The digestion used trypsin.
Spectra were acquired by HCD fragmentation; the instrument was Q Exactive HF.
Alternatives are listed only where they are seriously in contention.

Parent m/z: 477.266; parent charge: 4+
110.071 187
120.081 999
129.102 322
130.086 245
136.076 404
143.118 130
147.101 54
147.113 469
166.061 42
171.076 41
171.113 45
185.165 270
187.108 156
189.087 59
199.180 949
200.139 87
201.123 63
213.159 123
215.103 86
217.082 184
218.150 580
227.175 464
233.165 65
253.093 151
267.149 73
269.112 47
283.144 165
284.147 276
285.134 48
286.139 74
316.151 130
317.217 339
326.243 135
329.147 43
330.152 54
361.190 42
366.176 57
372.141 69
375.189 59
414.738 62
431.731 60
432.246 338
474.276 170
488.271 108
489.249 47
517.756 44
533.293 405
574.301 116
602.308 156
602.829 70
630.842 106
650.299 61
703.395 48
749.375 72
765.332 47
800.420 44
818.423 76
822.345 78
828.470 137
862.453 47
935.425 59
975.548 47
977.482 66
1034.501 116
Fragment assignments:
147.11: y1 +K
218.15: y2 +A
317.22: y3 +V
432.25: y4 +D
533.29: y5 +T
267.15: y5^2+
703.40: y7 +GL
818.42: y8 +D
227.18: b2 +LI
326.24: b3 +V
828.47: b7
414.74: b7^2+
975.55: b8 +F
488.27: b8^2+
630.84: b11^2+ +LDG
129.10: y1-H2O
130.09: y1-NH3
200.14: y2-H2O
201.12: y2-NH3
800.42: y8-H2O
199.18: a2
143.12: internal GL-CO
171.11: internal GL
185.17: internal IV-CO
187.11: internal DV-CO
189.09: internal TD-CO
213.16: internal IV
215.10: internal DV
217.08: internal TD
253.09: internal HD
285.13: internal HF
286.14: internal LDG
316.15: internal TDV
366.18: internal IHD
110.07: Imm-H
120.08: Imm-F
Hits:
* LIVIHDHFLDGLTDVAK (confident, 99%)
Mods: none
Chemical formula: C88H140N22O25
Share of listed intensity explained: 75%
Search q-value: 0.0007
Measured neutral mass: 1905.035 Da
Residues the ladder does not order: I4-H7